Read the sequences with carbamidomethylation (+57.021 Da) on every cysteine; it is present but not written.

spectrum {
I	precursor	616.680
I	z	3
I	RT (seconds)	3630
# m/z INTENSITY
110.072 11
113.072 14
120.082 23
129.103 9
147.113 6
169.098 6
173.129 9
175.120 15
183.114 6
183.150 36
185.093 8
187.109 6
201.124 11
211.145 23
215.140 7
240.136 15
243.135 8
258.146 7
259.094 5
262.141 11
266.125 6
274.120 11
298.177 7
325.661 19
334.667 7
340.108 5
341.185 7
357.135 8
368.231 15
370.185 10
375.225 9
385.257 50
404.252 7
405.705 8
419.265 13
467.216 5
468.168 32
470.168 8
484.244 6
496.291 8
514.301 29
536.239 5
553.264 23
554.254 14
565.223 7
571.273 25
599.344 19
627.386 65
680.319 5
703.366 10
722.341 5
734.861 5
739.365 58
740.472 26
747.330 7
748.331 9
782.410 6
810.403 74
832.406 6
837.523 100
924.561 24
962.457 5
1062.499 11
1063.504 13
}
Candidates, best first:
  (ac)-AEELSPAALSPLLEPIR	0.90
Formula: C83H138N20O27 | Monoisotopic mass: 1847.0040 Da | Share of listed intensity explained: 38% | Taxon: Homo sapiens | Observed mass: 1847.018 Da | Order not fixed by the main ion series: A1-L9, P15-I16
Ions assigned:
* 175.120 = y1 +R
* 385.257 = y3 +PI
* 514.301 = y4 +E
* 627.386 = y5 +L
* 740.472 = y6 +L
* 837.523 = y7 +P
* 419.265 = y7++
* 924.561 = y8 +S
* 368.231 = y3-NH3
* 496.291 = y4-H2O
* 467.216 = b4-H2O
* 554.254 = b5-H2O
* 722.341 = b7-H2O
* 240.136 = PAA internal
* 298.177 = LSP internal

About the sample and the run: Source species: Homo sapiens. Digest: trypsin. Ion dissociation was performed by HCD.